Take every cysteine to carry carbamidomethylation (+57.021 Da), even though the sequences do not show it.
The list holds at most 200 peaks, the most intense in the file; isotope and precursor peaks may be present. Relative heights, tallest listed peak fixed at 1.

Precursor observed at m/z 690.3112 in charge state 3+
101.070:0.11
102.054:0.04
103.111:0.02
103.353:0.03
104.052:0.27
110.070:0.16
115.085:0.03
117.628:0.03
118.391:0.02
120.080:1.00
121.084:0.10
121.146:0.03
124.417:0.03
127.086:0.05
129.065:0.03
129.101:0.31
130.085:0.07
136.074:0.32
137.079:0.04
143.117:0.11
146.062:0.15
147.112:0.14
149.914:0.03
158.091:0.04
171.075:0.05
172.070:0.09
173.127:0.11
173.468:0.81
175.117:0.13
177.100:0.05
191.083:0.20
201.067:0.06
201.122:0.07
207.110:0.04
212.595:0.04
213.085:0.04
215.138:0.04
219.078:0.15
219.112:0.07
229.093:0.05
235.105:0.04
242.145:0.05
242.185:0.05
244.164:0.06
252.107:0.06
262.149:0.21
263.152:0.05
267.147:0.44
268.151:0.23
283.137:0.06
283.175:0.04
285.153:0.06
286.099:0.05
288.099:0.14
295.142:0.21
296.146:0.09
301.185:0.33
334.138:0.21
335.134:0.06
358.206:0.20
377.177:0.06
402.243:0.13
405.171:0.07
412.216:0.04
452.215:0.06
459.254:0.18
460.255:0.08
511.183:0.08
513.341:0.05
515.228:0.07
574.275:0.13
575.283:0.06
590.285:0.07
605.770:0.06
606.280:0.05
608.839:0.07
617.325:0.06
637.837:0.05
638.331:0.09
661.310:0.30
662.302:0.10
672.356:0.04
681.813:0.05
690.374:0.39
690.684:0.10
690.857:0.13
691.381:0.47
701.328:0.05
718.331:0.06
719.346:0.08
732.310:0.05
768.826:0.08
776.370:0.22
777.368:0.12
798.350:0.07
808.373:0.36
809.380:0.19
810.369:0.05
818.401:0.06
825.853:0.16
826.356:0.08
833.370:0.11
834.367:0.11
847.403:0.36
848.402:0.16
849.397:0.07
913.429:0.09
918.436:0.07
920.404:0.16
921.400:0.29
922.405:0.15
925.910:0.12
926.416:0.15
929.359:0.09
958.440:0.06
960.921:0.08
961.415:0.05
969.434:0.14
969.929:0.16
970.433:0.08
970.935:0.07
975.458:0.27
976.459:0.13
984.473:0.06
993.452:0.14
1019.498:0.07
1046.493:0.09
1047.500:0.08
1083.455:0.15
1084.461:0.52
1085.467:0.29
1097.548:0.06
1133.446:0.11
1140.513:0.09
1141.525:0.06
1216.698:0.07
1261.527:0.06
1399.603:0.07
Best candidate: MSSIGGHSGDFGQFSDTGPGK
How sure: 90%
Mass error: +7.8 ppm
Intensity explained: 40%
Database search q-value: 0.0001
From protein: Peripherin (ROHU_029982, A0A498M1K6)
Protein's organism: Labeo rohita
Residues the ladder does not order: S3-I4, S8-D10, P19-G20
Explained peaks: immonium F at 120.080, y8 at 808.373, y3 at 301.185, y1-H2O at 129.101, y7 at 661.310, immonium M at 104.052, y10-H2O at 975.458, a2 at 191.083, y4 at 358.206, y8 iso1 at 809.380, y5 at 459.254, immonium H at 110.070, y17++ at 825.853, y20++ iso1 at 969.929, y19++ iso1 at 926.416, b2 at 219.078, b3-H2O at 288.099, y1 at 147.112, y20++ at 969.434, y10 at 993.452, y6 at 574.275, y10-H2O iso1 at 976.459, y19++ at 925.910, b12 at 1133.446, immonium Q at 101.070, immonium F iso1 at 121.084, y11 at 1140.513, b10 at 929.359, y20++ iso2 at 970.433, y15++ at 768.826, y17++ iso1 at 826.356, y5 iso1 at 460.255, y20-NH3++ at 960.921, y9-H2O at 918.436, y14 at 1399.603, y20++ iso3 at 970.935, b6-H2O at 515.228, y1-NH3 at 130.085, b13 at 1261.527, int. GGH at 252.107, y6 iso1 at 575.283, y11 iso1 at 1141.525, b2-H2O at 201.067, y20-NH3++ iso1 at 961.415, y3-H2O at 283.175
Looks chimeric with: FFYSDQNVDSR/2 at m/z 689.31, with y1 at 175.117, y2 at 262.149, b2 at 295.142, y3 at 377.177, y5 at 590.285, y7 at 833.370, y8 at 920.404, y9 at 1083.455

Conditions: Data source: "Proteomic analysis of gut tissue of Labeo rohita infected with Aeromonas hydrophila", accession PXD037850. The sample analysed here came from Labeo rohita. Recorded for this sample: material: intestine tissue; treatment: vehicle (PBS injection); time: 48 hours post infection. The proteins had been digested by trypsin. Data were collected with HCD fragmentation on Orbitrap Fusion.